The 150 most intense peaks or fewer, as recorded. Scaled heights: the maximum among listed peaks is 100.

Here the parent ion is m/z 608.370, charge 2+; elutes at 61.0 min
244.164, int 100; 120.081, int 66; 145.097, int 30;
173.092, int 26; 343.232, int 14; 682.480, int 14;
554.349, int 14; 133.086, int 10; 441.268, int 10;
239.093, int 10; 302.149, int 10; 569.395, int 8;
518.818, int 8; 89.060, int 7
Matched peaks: [(244.164, "y2"), (343.232, "y3"), (569.395, "y5"), (682.480, "y6"), (173.092, "b2"), (302.149, "b3-H2O"), (145.097, "a2"), (441.268, "DVIL internal"), (120.081, "imm(F)")]
Peptide call: ATFDVILIVPK (firm)
Chemical formula: C59H98N12O15 | Explained intensity: 85% | Measured neutral mass: 1214.725 Da

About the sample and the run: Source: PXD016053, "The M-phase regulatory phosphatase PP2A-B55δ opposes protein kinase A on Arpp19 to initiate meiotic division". Organism(s): Xenopus laevis. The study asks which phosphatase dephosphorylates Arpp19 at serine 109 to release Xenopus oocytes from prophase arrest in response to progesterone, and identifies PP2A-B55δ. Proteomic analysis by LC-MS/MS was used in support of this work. The enzyme used for digestion was trypsin. Run on Q Exactive Plus.